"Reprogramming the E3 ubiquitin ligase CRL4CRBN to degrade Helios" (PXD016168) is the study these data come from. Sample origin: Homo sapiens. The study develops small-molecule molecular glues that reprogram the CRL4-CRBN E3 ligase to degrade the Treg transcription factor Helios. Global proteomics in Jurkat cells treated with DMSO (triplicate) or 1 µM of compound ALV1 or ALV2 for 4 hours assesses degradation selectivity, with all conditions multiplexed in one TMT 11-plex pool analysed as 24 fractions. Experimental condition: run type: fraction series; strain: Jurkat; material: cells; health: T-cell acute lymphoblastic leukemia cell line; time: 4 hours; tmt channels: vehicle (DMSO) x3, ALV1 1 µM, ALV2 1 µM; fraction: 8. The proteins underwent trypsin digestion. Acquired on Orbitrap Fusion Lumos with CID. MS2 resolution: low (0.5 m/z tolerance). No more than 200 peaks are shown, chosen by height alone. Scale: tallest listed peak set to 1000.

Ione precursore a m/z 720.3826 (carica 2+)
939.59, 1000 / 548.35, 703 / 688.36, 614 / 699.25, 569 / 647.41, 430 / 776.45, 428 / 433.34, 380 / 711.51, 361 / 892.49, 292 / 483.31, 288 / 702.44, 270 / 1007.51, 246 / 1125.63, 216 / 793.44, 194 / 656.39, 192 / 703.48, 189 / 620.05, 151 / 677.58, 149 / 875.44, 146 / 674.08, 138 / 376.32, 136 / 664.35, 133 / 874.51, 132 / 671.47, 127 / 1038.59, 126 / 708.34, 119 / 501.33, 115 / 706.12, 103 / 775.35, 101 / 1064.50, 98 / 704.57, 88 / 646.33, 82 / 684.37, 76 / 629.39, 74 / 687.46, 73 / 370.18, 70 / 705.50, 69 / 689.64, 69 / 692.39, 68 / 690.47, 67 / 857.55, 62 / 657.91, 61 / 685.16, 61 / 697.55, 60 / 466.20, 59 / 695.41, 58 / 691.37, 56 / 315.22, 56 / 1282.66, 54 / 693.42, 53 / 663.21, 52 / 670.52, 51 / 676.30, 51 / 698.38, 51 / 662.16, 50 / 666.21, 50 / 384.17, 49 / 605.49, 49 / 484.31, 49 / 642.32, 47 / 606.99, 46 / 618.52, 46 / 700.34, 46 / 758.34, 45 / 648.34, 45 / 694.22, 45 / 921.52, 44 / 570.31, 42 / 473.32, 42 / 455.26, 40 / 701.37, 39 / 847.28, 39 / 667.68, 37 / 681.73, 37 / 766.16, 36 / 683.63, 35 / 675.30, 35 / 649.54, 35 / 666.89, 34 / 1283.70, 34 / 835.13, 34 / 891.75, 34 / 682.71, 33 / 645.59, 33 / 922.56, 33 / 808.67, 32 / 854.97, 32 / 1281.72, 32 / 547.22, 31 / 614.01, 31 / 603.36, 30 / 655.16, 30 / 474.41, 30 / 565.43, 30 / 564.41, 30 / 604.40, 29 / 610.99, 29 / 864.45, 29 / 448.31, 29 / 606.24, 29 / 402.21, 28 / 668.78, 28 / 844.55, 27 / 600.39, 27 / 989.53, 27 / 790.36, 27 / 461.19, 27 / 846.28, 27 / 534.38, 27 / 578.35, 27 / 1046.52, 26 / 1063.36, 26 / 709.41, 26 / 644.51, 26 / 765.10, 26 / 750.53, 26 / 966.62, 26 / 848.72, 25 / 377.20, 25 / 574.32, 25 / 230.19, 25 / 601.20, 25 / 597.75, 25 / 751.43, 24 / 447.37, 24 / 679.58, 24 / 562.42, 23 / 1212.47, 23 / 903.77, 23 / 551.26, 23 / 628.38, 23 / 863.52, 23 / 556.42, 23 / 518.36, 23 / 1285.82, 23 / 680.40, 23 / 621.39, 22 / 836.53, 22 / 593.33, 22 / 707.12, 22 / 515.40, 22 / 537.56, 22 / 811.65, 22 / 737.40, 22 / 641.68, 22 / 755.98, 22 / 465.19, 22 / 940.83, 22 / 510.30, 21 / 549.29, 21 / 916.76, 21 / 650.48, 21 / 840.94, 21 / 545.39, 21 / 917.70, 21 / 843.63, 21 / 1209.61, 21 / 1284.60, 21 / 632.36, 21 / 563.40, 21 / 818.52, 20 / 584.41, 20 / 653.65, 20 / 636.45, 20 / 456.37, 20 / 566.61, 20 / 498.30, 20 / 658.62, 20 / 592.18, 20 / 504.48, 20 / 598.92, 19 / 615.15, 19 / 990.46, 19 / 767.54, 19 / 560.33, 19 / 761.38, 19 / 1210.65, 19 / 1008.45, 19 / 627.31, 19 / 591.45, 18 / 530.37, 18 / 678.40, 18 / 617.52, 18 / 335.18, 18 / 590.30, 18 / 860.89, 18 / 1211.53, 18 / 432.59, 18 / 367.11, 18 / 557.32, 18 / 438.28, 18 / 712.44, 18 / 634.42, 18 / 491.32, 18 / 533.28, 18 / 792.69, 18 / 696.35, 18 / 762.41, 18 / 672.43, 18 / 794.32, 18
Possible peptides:
#1 SNISVYEVDGK(tmt) (0.99)
Molecular formula: C60[13C]4H103N14[15N]O22
Backbone bonds with an ion: 9 of 10
Species: Homo sapiens
Precursor neutral mass: 1438.751 Da
Explained peaks: 315.22 b3, 376.32 y1, 377.20 y1 13C, 402.21 b4, 433.34 y2, 483.31 b5-H2O, 501.33 b5, 548.35 y3, 549.29 y3 13C, 620.05 y9²⁺, 629.39 y4-H2O, 646.33 b6-H2O, 647.41 y4, 648.34 y4 13C, 664.35 b6, 711.51 precursor-H2O²⁺, 775.35 b7-H2O, 776.45 y5, 793.44 b7, 794.32 b7 13C, 874.51 b8-H2O, 875.44 b8-NH3, 892.49 b8, 921.52 y6-H2O, 939.59 y6, 989.53 b9-H2O, 1007.51 b9, 1008.45 b9 13C, 1038.59 y7, 1046.52 b10-H2O, 1064.50 b10, 1125.63 y8